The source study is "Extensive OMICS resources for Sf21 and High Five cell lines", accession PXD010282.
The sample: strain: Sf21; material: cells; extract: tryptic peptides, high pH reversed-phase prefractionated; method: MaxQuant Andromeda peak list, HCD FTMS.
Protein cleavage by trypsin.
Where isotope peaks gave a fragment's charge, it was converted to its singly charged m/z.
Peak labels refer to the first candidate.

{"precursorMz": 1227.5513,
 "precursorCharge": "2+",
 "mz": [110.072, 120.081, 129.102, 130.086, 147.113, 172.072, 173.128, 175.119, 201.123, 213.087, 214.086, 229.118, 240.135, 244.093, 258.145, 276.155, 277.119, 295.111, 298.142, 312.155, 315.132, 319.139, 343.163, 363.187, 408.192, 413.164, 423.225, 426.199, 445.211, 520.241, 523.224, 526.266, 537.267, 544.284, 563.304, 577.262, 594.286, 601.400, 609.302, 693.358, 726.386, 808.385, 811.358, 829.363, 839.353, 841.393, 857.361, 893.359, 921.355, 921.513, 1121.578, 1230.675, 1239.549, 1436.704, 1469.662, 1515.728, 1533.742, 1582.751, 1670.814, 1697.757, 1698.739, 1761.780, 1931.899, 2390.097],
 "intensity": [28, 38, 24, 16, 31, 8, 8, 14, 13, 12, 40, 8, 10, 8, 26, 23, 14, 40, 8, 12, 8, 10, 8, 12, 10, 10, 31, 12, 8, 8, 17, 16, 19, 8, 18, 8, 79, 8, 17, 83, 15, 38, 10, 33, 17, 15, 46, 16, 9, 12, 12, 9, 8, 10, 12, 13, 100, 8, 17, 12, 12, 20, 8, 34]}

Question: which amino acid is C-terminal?
Lysine (K)

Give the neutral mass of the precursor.
2453.088 Da, which is the difference m/z − 1.00728 multiplied by 2.

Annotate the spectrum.
y1 +K 147.113, y2 +E 276.155, y3 +F 423.225, y4 +N 537.267, y5 +G 594.286, y6 +V 693.358, y7 +D 808.385, y10 +SIL 1121.578, y13 +AED 1436.704, y14 +P 1533.742, y15 +H 1670.814, y17 +C(+57.02)T 1931.899, b2 +FM(+15.99) 295.111, b3 +I 408.192, b4 +D 523.224, b7 +C(+57.02)TH 921.355, b15 1761.780, y1-H2O 129.102, y1-NH3 130.086, y2-H2O 258.145, y4-NH3 520.241, y5-NH3 577.262, y14-H2O 1515.728, b7-CH4SO 857.361, b15-CH4SO 1697.757, a7 893.359, internal-GN 172.072, internal-SI-CO 173.128, internal-SI 201.123, internal-ID 229.118, internal-FE 277.119, internal-PAE 298.142, internal-GNF 319.139, internal-PAED 413.164, Imm-H 110.072, Imm-F 120.081

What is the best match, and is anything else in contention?
FM(+15.99)IDC(+57.02)THPAEDSILDVGNFEK (confident, 99%)

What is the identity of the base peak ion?
m/z 1533.742 is identified as y14, representing the last 14 residues (PAEDSILDVGNFEK), charge 1+.

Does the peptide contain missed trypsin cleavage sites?
Count: 0.

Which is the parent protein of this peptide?
Large ribosomal subunit protein eL22 (LOC118264645, Q962T6, Spodoptera frugiperda), residues 41 to 61.